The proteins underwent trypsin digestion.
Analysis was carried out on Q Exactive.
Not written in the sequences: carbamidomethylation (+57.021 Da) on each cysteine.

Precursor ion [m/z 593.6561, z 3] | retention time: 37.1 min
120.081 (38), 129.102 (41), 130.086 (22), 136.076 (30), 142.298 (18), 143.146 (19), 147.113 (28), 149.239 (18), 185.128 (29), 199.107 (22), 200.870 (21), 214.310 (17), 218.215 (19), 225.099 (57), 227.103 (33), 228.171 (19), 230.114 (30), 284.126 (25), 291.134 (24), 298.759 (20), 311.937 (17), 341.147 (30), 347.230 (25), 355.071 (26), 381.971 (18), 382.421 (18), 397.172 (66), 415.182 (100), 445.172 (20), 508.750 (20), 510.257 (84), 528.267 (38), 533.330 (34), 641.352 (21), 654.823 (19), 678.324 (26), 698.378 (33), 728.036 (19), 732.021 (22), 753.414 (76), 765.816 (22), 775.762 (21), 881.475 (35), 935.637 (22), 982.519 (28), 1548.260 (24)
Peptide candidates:
1. [Delta:H(2)C(2)]-VSDSLIGVTQGYSVTVK	probable, 90%
PTMs: an acetaldehyde adduct on the N-terminus
Monoisotopic mass: 1777.9462 Da
Bond coverage: 10 of 16
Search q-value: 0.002
Labelled peaks: 129.10 [y1-H2O]; 130.09 [y1-NH3]; 136.08 [Y immonium]; 147.11 [y1]; 185.13 [a2]; 228.17 [y2-H2O]; 230.11 [int. TQ]; 347.23 [y3]; 397.17 [b4-H2O]; 415.18 [b4]; 510.26 [b5-H2O]; 528.27 [b5]; 533.33 [y5]; 641.35 [b6]; 698.38 [b7]; 753.41 [y7]; 881.48 [y8]; 982.52 [y9]